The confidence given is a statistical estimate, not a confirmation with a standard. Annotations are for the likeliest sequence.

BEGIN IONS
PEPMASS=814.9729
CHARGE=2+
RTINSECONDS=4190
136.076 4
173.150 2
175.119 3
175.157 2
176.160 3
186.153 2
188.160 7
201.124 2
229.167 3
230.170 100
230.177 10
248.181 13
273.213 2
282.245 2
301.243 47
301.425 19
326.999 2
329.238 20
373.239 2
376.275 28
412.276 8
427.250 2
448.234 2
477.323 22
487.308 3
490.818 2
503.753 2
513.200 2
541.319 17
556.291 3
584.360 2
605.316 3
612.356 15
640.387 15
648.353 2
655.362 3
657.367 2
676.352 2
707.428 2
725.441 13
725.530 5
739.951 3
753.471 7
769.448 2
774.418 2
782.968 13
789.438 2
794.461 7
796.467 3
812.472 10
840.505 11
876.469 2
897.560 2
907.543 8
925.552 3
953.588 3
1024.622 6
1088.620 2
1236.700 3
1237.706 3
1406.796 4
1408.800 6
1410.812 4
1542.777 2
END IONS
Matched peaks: 230.17 (cleaved tag); 301.24 (a(1)); 376.28 (y(1)); 477.32 (y(2)); 329.24 (b(1)); 541.32 (b(3)-CH4SO); 612.36 (b(4)-CH4SO); 640.39 (y(3)); 725.44 (b(5)-CH4SO); 782.97 (parent-CH4SO²⁺); 840.51 (y(5)); 812.47 (b(6)-CH4SO); 412.28 (b(2)-CH4SO); 753.47 (y(4)); 1024.62 (y(7)); 136.08 (Imm-Y); 953.59 (y(6)); 925.55 (b(7)-CH4SO); 1237.71 (y(9)-CH4SO+i); 1236.70 (y(9)-CH4SO); 605.32 (b(3)); 676.35 (b(4)); 789.44 (b(5)); 1088.62 (b(8)-CH4SO); 876.47 (b(6))
Proposed peptide: [TMT6plex]-VM[Oxidation]EALSLYTK[TMT6plex] (prob. 99%)
PTMs: a TMT 6/10/11-plex tag on the N-terminus, oxidation on M2 and a TMT 6/10/11-plex tag on K10
Molecular formula: C68[13C]8H127N13[15N]2O21S
Error: +3.2 ppm
Bond coverage: 8 of 9
Protein match: Signal transducing adapter molecule 1 (Stam, P70297)
Residues: 364-373
Protein's organism: Mus musculus
Measured neutral mass: 1627.931 Da
Residues the ladder does not order: M2-E3

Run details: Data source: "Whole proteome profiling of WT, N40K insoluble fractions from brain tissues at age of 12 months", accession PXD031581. The specimen is from Mus musculus. The sample: run type: fraction series; material: hippocampus; time: 12 months of age; extract: RIPA-insoluble fraction (8 M urea, 2% SDS); tmt mix: wild type and N40K transgenic; fraction: 35. Digest: trypsin. These are HCD spectra acquired on Q Exactive HF.